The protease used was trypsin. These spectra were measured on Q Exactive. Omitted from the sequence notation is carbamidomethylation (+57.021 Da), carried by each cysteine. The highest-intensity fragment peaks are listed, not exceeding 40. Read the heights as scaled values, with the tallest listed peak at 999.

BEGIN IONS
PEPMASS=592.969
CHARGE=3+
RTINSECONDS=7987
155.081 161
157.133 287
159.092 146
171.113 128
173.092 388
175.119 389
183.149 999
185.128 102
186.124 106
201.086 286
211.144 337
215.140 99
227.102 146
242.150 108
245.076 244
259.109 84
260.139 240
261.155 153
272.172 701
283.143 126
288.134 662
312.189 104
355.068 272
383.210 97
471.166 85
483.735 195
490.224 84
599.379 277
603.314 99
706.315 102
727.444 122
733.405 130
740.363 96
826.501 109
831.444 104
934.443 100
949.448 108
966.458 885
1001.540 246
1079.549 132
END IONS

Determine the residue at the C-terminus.
Lysine (K).

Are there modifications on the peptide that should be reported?
No modification to report.

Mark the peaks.
261.155 (y2) | 490.224 (y4) | 603.314 (y5) | 740.363 (y6) | 966.458 (y8) | 483.735 (y8++) | 1079.549 (y9) | 201.086 (b2) | 949.448 (y8-NH3) | 173.092 (a2) | 312.189 (int. PIT) | 706.315 (int. PEHLND) | 159.092 (Imm-W)

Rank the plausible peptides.
AEPITWLPEHLNDNK, confident